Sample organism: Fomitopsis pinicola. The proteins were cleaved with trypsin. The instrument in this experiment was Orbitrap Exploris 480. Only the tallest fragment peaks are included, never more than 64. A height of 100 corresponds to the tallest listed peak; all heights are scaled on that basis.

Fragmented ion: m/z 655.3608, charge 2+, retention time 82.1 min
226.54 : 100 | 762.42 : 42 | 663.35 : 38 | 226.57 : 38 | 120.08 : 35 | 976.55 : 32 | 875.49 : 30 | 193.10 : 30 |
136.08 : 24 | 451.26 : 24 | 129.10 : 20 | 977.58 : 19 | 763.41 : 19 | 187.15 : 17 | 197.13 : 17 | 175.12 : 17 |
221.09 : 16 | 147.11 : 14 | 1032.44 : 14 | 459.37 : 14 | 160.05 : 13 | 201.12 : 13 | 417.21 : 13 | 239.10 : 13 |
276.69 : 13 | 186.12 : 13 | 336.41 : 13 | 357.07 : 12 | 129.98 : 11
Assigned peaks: 175.12 = y1 +R; 451.26 = y3 +YL; 663.35 = y5 +PD; 762.42 = y6 +V; 875.49 = y7 +I; 976.55 = y8 +T; 221.09 = b2 +GY; 417.21 = b4-H2O; 193.10 = a2; 136.08 = Imm-Y
Match: GYLTIVPDYLR
ID confidence: 99%
Modifications: none | Calculated mass: 1308.7078 Da | Precursor mass error: -0.6 ppm | Bonds covered: 7 of 10 | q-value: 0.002 | From protein: Dienelactone hydrolase domain-containing protein (FOMPIDRAFT_1023529, S8FHW2) | Location: 69-79 | Neutral mass: 1308.707 Da | Order not fixed by the main ion series: G1-Y2, P7-D8, Y9-L10